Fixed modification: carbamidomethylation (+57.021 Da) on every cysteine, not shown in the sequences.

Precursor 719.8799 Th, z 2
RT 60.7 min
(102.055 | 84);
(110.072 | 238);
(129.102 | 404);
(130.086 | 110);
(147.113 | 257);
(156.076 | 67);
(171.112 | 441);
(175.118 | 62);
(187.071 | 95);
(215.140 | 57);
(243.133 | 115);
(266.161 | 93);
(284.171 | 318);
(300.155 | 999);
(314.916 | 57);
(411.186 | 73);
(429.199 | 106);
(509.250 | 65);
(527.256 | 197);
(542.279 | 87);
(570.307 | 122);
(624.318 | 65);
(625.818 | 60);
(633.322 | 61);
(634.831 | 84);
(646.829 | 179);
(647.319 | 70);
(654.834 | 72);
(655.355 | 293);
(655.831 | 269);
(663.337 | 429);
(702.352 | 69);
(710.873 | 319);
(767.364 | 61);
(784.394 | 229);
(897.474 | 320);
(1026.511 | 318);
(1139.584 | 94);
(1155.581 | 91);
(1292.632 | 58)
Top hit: IGELELEKNEHK
Confidence in the match: almost certain
Other possibilities: none close
Modified residues: none; Molecular formula: C62H103N17O22; Intensity explained: 89%; Neutral mass: 1437.745 Da
Explained peaks: 102.055 imm E, 110.072 imm H, 129.102 y1-H2O, 130.086 y1-NH3, 147.113 y1, 171.112 b2, 187.071 GE internal, 215.140 EL-CO internal, 243.133 EL internal, 266.161 y2-H2O, 284.171 y2, 300.155 b3, 429.199 GELE internal, 509.250 y4-H2O, 527.256 y4, 542.279 b5, 570.307 y9++, 625.818 y10-H2O++, 634.831 y10++, 646.829 b11++, 654.834 y11-NH3++, 655.355 b6, 663.337 y11++, 710.873 precursor-H2O++, 767.364 y6-NH3, 784.394 b7, 897.474 y7, 1026.511 y8, 1139.584 y9, 1155.581 b10, 1292.632 b11

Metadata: In terms of species, the sample is from Trichoplax sp. H2. Experimental condition: material: whole animals. Peptides were produced with trypsin as the protease. MS/MS on Q Exactive, fragmentation by HCD.